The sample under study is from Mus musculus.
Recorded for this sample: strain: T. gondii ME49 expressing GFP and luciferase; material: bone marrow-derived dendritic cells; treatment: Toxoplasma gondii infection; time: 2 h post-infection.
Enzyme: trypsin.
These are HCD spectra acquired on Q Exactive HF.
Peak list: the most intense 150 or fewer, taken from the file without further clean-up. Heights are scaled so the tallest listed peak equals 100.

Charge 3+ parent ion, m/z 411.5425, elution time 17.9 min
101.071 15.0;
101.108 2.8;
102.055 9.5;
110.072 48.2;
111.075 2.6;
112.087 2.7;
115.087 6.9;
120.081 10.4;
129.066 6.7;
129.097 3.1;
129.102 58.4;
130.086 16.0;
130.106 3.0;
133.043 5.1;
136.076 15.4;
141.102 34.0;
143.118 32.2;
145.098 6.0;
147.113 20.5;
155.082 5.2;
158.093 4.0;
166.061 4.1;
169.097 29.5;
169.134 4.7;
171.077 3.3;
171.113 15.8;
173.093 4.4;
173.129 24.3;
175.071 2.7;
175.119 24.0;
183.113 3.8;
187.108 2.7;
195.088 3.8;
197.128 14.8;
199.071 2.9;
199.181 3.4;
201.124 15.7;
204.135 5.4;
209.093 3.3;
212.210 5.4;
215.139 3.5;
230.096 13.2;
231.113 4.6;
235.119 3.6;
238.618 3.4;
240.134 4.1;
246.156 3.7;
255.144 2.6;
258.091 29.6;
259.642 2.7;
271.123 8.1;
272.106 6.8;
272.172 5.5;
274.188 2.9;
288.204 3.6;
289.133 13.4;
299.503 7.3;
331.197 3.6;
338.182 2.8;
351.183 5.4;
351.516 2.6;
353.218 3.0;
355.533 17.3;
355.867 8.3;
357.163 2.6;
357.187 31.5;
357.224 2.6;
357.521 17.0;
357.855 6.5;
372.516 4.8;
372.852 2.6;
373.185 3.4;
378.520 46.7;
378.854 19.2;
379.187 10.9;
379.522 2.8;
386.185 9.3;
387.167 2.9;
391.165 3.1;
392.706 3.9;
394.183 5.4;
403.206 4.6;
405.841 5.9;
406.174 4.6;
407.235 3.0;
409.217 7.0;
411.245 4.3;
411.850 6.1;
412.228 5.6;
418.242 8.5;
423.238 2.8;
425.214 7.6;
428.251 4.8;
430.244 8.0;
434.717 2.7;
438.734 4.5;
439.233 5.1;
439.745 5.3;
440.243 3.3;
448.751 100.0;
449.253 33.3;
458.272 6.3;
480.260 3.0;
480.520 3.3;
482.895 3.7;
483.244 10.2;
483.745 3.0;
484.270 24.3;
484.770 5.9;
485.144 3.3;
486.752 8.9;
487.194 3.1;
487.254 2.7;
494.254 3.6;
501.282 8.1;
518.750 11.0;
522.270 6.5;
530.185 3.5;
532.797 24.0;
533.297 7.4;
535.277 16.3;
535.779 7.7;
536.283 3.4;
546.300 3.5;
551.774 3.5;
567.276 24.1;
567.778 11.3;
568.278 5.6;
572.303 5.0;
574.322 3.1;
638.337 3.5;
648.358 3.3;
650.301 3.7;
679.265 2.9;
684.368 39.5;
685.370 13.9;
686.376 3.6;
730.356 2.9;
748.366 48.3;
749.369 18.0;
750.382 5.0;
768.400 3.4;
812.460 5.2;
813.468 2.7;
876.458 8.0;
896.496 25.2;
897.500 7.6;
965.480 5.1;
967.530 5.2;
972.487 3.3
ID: VPC[Carbamidomethyl]KPETVM[Oxidation]R (confidence 0.90)
PTMs: carbamidomethylation on C3 and oxidation on M9
Molecular formula: C51H89N15O16S2
Intensity explained: 28%
Bonds covered: 6 of 9
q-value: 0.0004
Species: Mus musculus
Precursor neutral mass: 1231.606 Da
Stretches of unproven order: P5-E6, T7-M9
Explained peaks: 101.108: immonium K | 102.055: immonium E | 112.087: immonium R-NH3 | 133.043: immonium C(cam) | 158.093: y1-NH3 | 169.134: a2 | 175.119: y1 | 197.128: b2 | 357.163: b3 | 357.224: y3-CH4SO | 378.520: y9+++ | 378.854: y9+++ M+1 | 379.187: y9+++ M+2 | 379.522: y9+++ M+3 | 438.734: y7++ | 439.233: y7++ M+1 | 458.272: y4-CH4SO | 486.752: y8-CH4SO++ | 487.254: y8-CH4SO++ M+1 | 518.750: y8++ | 522.270: y4 | 535.277: y9-CH4SO++ | 535.779: y9-CH4SO++ M+1 | 536.283: y9-CH4SO++ M+2 | 567.276: y9++ | 567.778: y9++ M+1 | 568.278: y9++ M+2 | 684.368: y6-CH4SO | 685.370: y6-CH4SO M+1 | 686.376: y6-CH4SO M+2 | 730.356: y6-H2O | 748.366: y6 | 749.369: y6 M+1 | 812.460: y7-CH4SO | 813.468: y7-CH4SO M+1 | 876.458: y7 | 972.487: y8-CH4SO